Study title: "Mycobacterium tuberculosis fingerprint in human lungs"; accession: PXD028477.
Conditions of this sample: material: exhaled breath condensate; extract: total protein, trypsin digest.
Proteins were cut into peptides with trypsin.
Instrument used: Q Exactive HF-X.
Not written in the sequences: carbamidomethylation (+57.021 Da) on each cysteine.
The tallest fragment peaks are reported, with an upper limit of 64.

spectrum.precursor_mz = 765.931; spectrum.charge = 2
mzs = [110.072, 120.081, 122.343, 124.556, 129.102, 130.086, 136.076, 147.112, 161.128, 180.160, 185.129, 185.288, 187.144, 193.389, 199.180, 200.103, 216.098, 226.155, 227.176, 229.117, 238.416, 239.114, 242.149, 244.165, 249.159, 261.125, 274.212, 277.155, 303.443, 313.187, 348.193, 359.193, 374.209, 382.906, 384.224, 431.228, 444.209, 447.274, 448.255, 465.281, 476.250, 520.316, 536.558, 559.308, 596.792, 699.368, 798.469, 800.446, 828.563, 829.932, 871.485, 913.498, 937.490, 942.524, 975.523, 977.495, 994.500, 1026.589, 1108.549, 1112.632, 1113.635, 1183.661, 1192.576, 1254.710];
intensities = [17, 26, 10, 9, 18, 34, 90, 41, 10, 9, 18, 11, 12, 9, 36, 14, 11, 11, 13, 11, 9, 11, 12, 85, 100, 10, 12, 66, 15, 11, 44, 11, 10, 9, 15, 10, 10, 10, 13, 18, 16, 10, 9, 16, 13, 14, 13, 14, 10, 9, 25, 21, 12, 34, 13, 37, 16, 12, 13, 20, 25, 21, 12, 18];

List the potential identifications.
YLAAGLAALQTVDPK
Probability correct: 0.99

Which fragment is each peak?
y1 (147.112) | y2 (244.165) | y3 (359.193) | y5 (559.308) | y7 (800.446) | y8 (871.485) | y9 (942.524) | y11 (1112.632) | y12 (1183.661) | y13 (1254.710) | b2 (277.155) | b3 (348.193) | b5 (476.250) | y1-H2O (129.102) | y1-NH3 (130.086) | y2-H2O (226.155) | a2 (249.159) | a5 (448.255) | int LA (185.129) | int AAG (200.103) | int LQ (242.149) | int ALQ (313.187) | int AALQ (384.224) | int QTVD (444.209) | Imm-Y (136.076) | y11 iso1 (1113.635)

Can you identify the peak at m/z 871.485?
The peak at m/z 871.485 is assigned to y8, which represents the last 8 residues (ALQTVDPK), charge 1+.